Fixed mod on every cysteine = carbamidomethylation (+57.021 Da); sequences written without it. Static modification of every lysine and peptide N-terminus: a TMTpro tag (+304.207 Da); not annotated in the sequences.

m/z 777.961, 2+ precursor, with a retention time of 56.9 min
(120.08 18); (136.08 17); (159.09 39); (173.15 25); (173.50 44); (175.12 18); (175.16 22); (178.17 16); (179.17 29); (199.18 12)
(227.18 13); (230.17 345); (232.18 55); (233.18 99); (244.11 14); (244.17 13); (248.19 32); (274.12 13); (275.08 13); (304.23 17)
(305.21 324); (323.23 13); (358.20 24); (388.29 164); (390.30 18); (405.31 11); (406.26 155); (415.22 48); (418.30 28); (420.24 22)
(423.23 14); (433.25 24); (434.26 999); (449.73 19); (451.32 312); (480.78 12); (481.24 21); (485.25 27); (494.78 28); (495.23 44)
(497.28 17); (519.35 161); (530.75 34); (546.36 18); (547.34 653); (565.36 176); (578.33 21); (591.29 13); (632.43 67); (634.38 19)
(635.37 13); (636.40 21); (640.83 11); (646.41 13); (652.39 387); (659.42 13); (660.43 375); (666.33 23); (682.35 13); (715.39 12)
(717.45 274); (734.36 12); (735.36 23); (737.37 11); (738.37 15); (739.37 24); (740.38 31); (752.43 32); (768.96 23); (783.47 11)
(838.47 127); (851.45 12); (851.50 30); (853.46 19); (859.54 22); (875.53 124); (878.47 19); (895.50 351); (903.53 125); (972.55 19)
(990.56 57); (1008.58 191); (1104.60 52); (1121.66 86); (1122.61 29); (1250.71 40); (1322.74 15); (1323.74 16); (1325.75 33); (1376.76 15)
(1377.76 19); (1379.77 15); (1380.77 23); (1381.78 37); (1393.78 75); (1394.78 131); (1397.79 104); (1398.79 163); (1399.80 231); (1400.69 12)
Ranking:
- EIIGWSNK	0.99
Mods: only the fixed ones | Calculated monoisotopic mass: 1553.9063 Da | Cleavages seen: 7 of 7 | Observed mass: 1553.907 Da | Order taken from the database: none
Fragment assignments: y1 at 451.32, y2 at 565.36, y3 at 652.39, y4 at 838.47, y5 at 895.50, y6 at 1008.58, y7 at 1121.66, b1 at 434.26, b2 at 547.34, b3 at 660.43, b4 at 717.45, b5 at 903.53, b6 at 990.56, b7 at 1104.60, y3-18 at 634.38, y3-17 at 635.37, y5-17 at 878.47, b6-18 at 972.55, a1 at 406.26, a2 at 519.35, a3 at 632.43, a5 at 875.53, parent-18(2+) at 768.96, internal-II-28 at 199.18, internal-II at 227.18, internal-GW at 244.11, internal-WS at 274.12, imm. W at 159.09, cleaved tag at 305.21

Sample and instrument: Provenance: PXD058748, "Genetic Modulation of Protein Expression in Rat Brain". The specimen is from Rattus norvegicus. Sample details: material: whole brain. Peptides were generated by digestion with trypsin. Precursors were fragmented using HCD; instrument: Orbitrap Fusion.